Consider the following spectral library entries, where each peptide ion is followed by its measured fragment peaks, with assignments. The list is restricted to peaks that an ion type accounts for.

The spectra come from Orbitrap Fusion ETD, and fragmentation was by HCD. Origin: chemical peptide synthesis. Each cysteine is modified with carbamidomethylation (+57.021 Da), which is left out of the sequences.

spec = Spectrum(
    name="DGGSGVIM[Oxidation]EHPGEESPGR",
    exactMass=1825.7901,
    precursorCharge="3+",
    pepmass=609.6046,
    Mz=[110.071, 129.102, 145.061, 157.097, 173.056, 185.092, 224.104, 230.077, 242.113, 299.099, 317.109, 356.122, 414.696, 445.206, 455.189, 473.199, 483.226, 527.236, 589.266, 603.603, 621.261, 645.807, 677.807, 695.343, 723.849, 724.341, 727.341, 755.851, 799.367, 827.884, 828.384, 965.442],
    relInt=[64, 136, 126, 101, 225, 77, 57, 195, 68, 70, 94, 105, 75, 67, 83, 60, 86, 66, 100, 63, 389, 224, 1000, 73, 193, 141, 189, 600, 217, 153, 526, 76],
    ann=["immonium H", "GV-CO internal", "a2", "GV internal", "b2", "SP internal", "SPG-H2O internal", "b3", "SPG internal", "b4-H2O", "b4", "b5-H2O", "y8^2", "a6", "b6-H2O", "b6", "y9^2", "IM[Oxidation]EH internal", "y11-CH4SO^2", "prec-H2O^3", "y11^2", "y12-CH4SO^2", "y12^2", "y13-CH4SO^2", "y14-CH4SO^2", "y14-CH4SO^2 M+1", "y13^2", "y14^2", "y15^2", "y16^2", "y8", "y9"]
)
ID confidence: 99%

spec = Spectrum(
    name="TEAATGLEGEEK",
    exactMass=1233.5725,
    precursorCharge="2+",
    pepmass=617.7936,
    Mz=[102.055, 129.103, 145.098, 147.113, 155.082, 159.076, 173.092, 187.071, 201.087, 203.103, 213.086, 230.114, 231.098, 244.130, 276.154, 302.135, 373.168, 462.220, 493.746, 591.268, 608.785, 609.295, 704.351, 761.368, 862.417, 933.453, 986.482, 1004.489],
    relInt=[128, 254, 57, 151, 52, 54, 67, 148, 136, 726, 63, 55, 931, 119, 108, 491, 88, 244, 123, 200, 242, 146, 113, 602, 874, 570, 147, 1000],
    ann=["immonium E", "y1-H2O", "AT-CO internal", "y1", "AT-H2O internal", "TG internal", "AT internal", "EG internal", "EA internal", "a2", "b2-H2O", "ATG internal", "b2", "AAT internal", "y2", "b3", "b4", "y4", "y10-H2O^2", "y5", "prec-H2O^2", "prec-H2O^2 M+1", "y6", "y7", "y8", "y9", "y10-H2O", "y10"]
)
ID confidence: 99%

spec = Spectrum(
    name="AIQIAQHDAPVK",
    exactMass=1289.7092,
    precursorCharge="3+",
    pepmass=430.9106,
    Mz=[101.071, 110.071, 129.102, 130.086, 147.113, 157.134, 169.133, 185.129, 197.128, 214.155, 242.151, 313.187, 333.683, 343.234, 383.192, 388.709, 389.199, 414.272, 433.230, 452.189, 489.772, 529.301, 544.797, 545.292, 553.799, 666.359, 865.453],
    relInt=[156, 260, 328, 201, 353, 1000, 81, 210, 220, 202, 95, 90, 63, 185, 49, 46, 95, 204, 183, 60, 122, 121, 288, 499, 45, 194, 258],
    ann=["immonium Q", "immonium H", "y1-H2O", "y1-NH3", "y1", "a2", "PV-CO internal", "b2", "PV internal", "IQ-CO internal", "IQ internal", "b3", "y6^2", "y3", "DAPV internal", "y7-H2O^2", "y7-NH3^2", "y4", "y8^2", "AQHD internal", "y9^2", "y5", "y10-H2O^2", "y10-NH3^2", "y10^2", "y6", "y8"]
)
ID confidence: 99%

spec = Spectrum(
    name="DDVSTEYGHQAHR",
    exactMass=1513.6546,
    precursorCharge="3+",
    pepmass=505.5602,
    Mz=[110.071, 136.076, 159.113, 169.098, 171.077, 175.119, 187.108, 189.087, 203.066, 231.061, 231.098, 300.120, 302.133, 312.178, 318.130, 324.670, 330.129, 353.182, 383.214, 399.151, 434.712, 490.229, 499.234, 511.275, 540.753, 549.758, 584.268, 584.765, 593.274, 633.804, 642.808, 648.336, 705.354, 868.419, 997.458],
    relInt=[38, 33, 20, 37, 38, 94, 65, 27, 179, 294, 23, 51, 39, 62, 32, 55, 53, 67, 73, 24, 214, 86, 101, 106, 39, 277, 105, 105, 1000, 30, 264, 79, 205, 146, 46],
    ann=["immonium H", "immonium Y", "VS-CO internal", "VS-H2O internal", "ST-H2O internal", "y1", "VS internal", "ST internal", "a2", "b2", "TE internal", "STE-H2O internal", "a3", "y2", "STE internal", "y5^2", "b3", "y6^2", "y3", "b4-H2O", "y7^2", "y8-H2O^2", "y8^2", "y4", "y9-H2O^2", "y9^2", "y10-H2O^2", "y10-NH3^2", "y10^2", "y11-H2O^2", "y11^2", "y5", "y6", "y7", "y8"]
)
ID confidence: 98%